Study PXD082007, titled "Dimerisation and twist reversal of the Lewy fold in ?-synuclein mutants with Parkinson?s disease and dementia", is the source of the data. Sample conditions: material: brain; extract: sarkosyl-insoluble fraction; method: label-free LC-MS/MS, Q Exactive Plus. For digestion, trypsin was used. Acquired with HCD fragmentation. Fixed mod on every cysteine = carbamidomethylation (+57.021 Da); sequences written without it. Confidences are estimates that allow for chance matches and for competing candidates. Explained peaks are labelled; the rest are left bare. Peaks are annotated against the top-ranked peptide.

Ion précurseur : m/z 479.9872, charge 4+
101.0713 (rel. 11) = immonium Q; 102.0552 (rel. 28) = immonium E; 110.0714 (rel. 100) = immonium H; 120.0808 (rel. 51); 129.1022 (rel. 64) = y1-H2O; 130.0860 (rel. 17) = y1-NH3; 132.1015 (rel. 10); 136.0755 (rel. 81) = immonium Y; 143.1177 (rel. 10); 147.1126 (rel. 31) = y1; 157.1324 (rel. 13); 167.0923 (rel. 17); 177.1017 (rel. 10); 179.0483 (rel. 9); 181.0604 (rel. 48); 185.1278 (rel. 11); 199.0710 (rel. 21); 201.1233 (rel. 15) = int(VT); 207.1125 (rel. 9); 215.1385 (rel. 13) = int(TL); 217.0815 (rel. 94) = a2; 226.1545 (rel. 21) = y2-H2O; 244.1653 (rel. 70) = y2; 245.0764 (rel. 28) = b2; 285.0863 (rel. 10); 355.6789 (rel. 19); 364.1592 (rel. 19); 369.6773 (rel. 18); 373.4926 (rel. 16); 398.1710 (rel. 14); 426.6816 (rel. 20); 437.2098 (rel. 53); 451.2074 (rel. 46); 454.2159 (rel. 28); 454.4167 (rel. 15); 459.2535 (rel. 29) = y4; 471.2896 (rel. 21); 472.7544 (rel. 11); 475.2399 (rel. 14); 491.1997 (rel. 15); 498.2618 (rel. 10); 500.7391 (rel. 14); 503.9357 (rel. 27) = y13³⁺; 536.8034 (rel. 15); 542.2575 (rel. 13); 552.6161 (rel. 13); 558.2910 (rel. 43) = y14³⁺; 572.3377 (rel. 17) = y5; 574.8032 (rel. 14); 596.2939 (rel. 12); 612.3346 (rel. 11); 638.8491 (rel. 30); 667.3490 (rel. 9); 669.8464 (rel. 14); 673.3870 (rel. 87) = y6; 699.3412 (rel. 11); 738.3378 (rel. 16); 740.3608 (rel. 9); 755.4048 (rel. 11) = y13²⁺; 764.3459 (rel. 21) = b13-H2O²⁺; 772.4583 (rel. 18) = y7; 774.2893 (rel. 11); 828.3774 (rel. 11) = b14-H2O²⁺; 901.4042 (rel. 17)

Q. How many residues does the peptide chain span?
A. 16 residues in total.

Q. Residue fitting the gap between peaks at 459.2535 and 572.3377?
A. The gap comes to 113.0842. The residue that fits is leucine or isoleucine (L/I), residue mass 113.0841.

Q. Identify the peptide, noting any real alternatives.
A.
#1 DEYACRVNHVTLSQPK (99%)